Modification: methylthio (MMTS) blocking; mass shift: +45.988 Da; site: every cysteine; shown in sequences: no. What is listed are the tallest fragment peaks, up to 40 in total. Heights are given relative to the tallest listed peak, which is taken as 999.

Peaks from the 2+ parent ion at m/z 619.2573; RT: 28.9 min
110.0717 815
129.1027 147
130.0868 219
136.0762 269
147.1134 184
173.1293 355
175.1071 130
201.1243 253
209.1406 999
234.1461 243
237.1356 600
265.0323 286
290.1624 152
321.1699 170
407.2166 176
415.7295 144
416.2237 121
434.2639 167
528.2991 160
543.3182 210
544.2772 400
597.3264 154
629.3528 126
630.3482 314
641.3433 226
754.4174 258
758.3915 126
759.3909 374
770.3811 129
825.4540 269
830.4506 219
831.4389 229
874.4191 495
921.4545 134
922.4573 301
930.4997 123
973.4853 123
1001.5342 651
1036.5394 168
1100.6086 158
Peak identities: 147.1134 y1+ +K | 543.3182 y5+ | 630.3482 y6+ +S | 759.3909 y7+ +E | 874.4191 y8+ +D | 973.4853 y9+ +V | 265.0323 b2+ +CD | 129.1027 y1-H2O+ | 130.0868 y1-NH3+ | 201.1243 y2-NH3+
Match: CDVDESPDIAK
Conf.: 0.99
Mods: only the fixed ones | Elemental formula: C49H80N12O21S2 | Precursor error: -0.2 ppm | Intensity explained: 24% | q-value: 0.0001 | Protein: Thioredoxin-3, mitochondrial (TRX3, P25372) | Residues: 80-90 | Species: Saccharomyces cerevisiae | Order not shown by the fragments: C1-D2, P7-A10

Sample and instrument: organism=Saccharomyces cerevisiae. Sample conditions: material: mitochondria; method: Orbitrap Exploris 480, DDA positive mode. Digestion of the proteins employed trypsin.